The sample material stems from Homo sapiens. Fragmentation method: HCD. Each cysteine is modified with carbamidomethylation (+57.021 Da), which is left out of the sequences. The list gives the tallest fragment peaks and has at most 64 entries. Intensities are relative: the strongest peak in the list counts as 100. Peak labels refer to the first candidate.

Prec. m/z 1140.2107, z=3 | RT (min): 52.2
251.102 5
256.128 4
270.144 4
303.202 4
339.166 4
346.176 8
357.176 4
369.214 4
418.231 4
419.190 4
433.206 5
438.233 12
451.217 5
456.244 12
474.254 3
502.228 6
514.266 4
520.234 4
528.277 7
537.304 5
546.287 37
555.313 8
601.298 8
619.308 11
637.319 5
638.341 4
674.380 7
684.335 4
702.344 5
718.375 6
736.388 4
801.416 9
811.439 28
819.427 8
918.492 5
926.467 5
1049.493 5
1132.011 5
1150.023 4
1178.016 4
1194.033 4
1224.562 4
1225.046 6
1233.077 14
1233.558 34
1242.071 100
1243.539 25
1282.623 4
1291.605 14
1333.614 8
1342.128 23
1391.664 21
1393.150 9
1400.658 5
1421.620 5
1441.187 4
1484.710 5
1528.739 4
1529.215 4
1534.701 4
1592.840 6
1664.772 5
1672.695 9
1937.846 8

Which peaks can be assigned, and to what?
mz,ion
546.287,y5
674.380,y6 +K
811.439,y7 +H
926.467,y8 +D
1400.658,y12
1664.772,y14 +TY
1049.493,y18++
1150.023,y20++ +SN
1242.071,y22++ +PS
1291.605,y23++ +V
1342.128,y24++ +T
1391.664,y25++ +V
1441.187,y26++ +V
1484.710,y27++ +S
251.102,b2 +YS
451.217,b4 +LS
637.319,b6 +SV
736.388,b7 +V
1529.215,b28++
528.277,y5-H2O
1233.077,y22-H2O++
1233.558,y22-NH3++
1333.614,y24-NH3++
346.176,b3-H2O
433.206,b4-H2O
520.234,b5-H2O
619.308,b6-H2O
718.375,b7-H2O
819.427,b8-H2O
918.492,b9-H2O

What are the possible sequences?
1. YSLSSVVTVPSSNFGTQTYTCNVDHKPSNTK 99%

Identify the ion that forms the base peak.
m/z: 1242.071 | Ion: y22++ | Description: the last 22 residues (PSSNFGTQTYTCNVDHKPSNTK), charge 2+

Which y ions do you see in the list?
y5, y6, y7, y8, y12, y14, y18, y20, y22, y23, y24, y25, y26 and y27.

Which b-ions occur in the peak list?
b2, b4, b6, b7 and b28.